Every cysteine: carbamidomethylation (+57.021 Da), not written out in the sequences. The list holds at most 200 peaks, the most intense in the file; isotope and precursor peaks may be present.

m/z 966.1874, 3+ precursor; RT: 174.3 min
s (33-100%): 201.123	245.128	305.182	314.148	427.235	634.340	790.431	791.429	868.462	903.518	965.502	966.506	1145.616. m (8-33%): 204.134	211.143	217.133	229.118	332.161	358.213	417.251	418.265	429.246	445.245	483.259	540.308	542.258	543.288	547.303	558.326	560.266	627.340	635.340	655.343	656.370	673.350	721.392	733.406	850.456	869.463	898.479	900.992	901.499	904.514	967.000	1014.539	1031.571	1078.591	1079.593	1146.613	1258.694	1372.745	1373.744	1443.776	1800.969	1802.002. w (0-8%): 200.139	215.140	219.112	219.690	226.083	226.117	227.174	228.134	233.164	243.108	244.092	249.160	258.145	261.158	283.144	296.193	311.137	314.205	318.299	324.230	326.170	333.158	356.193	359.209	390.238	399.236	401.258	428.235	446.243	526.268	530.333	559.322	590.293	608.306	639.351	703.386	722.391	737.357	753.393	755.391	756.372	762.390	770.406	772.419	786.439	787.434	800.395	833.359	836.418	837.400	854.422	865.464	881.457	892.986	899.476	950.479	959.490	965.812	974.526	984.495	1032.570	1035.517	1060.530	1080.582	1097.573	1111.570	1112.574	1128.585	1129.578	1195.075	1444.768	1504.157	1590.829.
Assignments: y2 (204.134) | y3 (305.182) | y4 (418.265) | y5 (547.303) | y6 (634.340) | y7 (733.406) | y8 (790.431) | y9 (903.518) | y10 (1031.571) | y11 (1145.616) | y12 (1258.694) | y13 (1372.745) | y14 (1443.776) | y15 (1590.829) | y17 (1800.969) | y17^2 (900.992) | y18^2 (974.526) | b2 (229.118) | b3 (326.170) | b5 (560.266) | b6 (673.350) | b7 (786.439) | y8-H2O (772.419) | y10-NH3 (1014.539) | y11-NH3 (1128.585) | b5-H2O (542.258) | b6-H2O (655.343) | a2 (201.123) | int(NL-CO) (200.139) | int(IP) (211.143) | int(LT) (215.140) | int(PF-CO) (217.133) | int(FA) (219.112) | int(II) (227.174) | int(NL) (228.134) | int(LF-CO) (233.164) | int(NQ) (243.108) | int(PF) (245.128) | int(LF) (261.158) | int(YF-CO) (283.144) | int(YF) (311.137) | int(PFS-H2O) (314.148) | int(SII) (314.205) | int(PFS) (332.161) | int(FAN) (333.158) | int(LNQ) (356.193) | int(IPF) (358.213) | int(IIY) (390.238) | int(PLFA) (429.246) | int(IPFS) (445.245) | int(PLFAN) (543.288) | int(PFSII) (558.326) | int(PFSIIY) (721.392) | y6 isotope (635.340) | int(PFSIIY) isotope (722.391) | y8 isotope (791.429) | y17^2 isotope (901.499) | y9 isotope (904.514) | y10 isotope (1032.570) | y11 isotope (1146.613) | y13 isotope (1373.744) | y14 isotope (1444.768)
Proposed peptide: DIPFSIIYFPLFANLNQLGVSELTGK 0.99
Mods: none | Matched intensity: 65% | Protein match: Mitochondrial glutamate carrier 2 (Slc25a18, Q9DB41) | Location: 198-223 | Protein's organism: Mus musculus | Measured neutral mass: 2895.540 Da | Order not shown by the fragments: D1-I2, F4-S5, P10-L11, G25-K26

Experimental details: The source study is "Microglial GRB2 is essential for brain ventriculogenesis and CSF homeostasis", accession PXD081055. Source organism: Mus musculus. Recorded for this sample: material: whole brain; genotype: microglia-specific Grb2 knockout (Cx3cr1-Cre Grb2 fl/fl); health: hydrocephalus. The digestion used trypsin. Precursors were fragmented using HCD; instrument: Q Exactive Plus.